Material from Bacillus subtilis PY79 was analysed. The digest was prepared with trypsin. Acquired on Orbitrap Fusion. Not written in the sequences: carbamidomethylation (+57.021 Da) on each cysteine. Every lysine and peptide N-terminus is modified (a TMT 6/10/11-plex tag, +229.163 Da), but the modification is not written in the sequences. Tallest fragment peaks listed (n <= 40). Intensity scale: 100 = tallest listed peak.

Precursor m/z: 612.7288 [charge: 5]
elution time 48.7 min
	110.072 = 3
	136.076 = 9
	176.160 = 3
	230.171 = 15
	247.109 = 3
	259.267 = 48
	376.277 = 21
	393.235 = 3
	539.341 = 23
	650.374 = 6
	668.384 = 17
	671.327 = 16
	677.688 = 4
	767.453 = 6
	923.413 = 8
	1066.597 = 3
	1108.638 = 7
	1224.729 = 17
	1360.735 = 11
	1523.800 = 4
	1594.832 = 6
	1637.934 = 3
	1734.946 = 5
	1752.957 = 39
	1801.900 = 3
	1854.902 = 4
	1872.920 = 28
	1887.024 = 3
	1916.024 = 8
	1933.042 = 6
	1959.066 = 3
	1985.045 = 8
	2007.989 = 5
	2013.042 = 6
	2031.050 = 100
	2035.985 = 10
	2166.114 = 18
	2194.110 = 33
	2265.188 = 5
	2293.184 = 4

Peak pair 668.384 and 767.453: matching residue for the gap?
A gap of 99.069 fits valine (V), residue mass 99.068.

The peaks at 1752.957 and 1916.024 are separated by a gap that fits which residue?
gap=163.067; residue=tyrosine (Y); residue mass=163.063

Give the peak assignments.
376.28: y1 +K
539.34: y2 +Y
668.38: y3 +E
767.45: y4 +V
393.24: b1 +Y
671.33: b3 +YD
923.41: b5 +HD
1637.93: b7 +KK
1752.96: b8 +D
1916.02: b9 +Y
2031.05: b10 +D
677.69: b10³⁺
2194.11: b11 +Y
2293.18: b12 +V
650.37: y3-H2O
1734.95: b8-H2O
2013.04: b10-H2O
2166.11: a11
2265.19: a12
110.07: Imm-H
136.08: Imm-Y
230.17: whole tag

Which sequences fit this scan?
YYDHDKKDYDYVVEYK
ID confidence: 0.99

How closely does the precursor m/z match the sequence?
The calculated m/z is 612.7293, so the error is -0.8 ppm.